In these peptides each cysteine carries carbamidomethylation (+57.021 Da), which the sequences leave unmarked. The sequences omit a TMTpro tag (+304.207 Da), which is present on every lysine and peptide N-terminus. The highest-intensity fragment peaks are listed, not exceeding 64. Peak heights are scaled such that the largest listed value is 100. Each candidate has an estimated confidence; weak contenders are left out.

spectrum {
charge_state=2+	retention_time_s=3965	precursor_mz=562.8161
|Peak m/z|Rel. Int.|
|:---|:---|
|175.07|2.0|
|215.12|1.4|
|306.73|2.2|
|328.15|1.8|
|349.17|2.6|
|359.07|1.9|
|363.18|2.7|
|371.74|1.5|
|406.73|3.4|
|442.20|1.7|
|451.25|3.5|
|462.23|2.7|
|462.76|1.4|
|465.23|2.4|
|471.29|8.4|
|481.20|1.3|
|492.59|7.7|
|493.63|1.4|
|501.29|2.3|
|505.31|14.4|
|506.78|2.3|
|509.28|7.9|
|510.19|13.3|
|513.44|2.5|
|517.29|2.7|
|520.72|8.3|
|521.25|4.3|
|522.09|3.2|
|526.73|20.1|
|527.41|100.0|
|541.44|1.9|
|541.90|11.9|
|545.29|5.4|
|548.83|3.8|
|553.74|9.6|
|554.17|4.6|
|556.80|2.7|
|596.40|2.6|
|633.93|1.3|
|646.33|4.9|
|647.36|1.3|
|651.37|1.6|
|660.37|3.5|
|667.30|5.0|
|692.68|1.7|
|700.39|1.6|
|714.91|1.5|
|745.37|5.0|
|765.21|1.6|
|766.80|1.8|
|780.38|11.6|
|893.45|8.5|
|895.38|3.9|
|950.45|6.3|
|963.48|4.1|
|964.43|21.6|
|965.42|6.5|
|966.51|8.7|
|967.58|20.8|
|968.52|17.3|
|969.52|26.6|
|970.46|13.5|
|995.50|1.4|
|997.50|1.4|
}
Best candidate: CMALLGR
P(correct): 0.90
Modifications: only the fixed ones | Monoisotopic mass: 1123.6167 Da | Error: +0.9 ppm | Explained intensity: 11% | Bonds covered: 6 of 6 | Taxon: Streptomyces formicae | Precursor neutral mass: 1123.618 Da | Order taken from the database: none
Fragment assignments:
  660.37 y6
  465.23 b1
  596.40 b2
  667.30 b3
  780.38 b4
  893.45 b5
  950.45 b6
  553.74 p-H2O(2+)

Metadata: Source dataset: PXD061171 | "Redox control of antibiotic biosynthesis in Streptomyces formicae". Biological source: Streptomyces formicae. The sample: material: whole-cell biomass; medium: SFM agar; time: 5 days growth. The peptides come from proteins digested with trypsin. Instrument and fragmentation method: Orbitrap Eclipse, CID. MS2 resolution: low (0.5 m/z tolerance).